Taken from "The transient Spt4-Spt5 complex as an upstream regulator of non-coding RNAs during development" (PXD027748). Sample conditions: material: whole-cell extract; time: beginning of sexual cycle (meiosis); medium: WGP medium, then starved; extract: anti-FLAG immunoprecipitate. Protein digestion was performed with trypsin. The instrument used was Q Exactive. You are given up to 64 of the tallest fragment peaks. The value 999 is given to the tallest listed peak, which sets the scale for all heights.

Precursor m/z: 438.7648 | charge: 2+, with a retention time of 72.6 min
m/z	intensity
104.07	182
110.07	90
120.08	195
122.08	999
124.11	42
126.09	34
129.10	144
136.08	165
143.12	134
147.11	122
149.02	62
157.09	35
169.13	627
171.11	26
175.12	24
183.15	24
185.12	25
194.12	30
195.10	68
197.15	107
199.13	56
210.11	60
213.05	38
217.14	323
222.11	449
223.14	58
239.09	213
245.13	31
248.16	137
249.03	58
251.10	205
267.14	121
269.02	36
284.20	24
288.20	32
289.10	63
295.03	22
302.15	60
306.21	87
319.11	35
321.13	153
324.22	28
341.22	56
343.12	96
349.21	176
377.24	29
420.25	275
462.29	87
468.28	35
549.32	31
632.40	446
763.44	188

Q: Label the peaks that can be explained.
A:
129.10 → y1-H2O
147.11 → y1
217.14 → a2
245.13 → b2
284.20 → internal-GIL
302.15 → b3
349.21 → y3
462.29 → y4
632.40 → y6
763.44 → y7

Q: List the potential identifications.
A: LMGILTTK - 0.99

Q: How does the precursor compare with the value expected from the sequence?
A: m/z calculated: 438.7648. Resulting error: 0.0 ppm.

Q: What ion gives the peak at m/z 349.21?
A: Peak at m/z 349.21, assigned y3: the last 3 residues (TTK), charge 1+.

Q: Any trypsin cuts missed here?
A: Count: 0.

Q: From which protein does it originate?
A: Ribosomal protein L17 (GSPATT00003176001, A0DYU1), residues 72 to 79 (other genes whose proteins hold it: 1).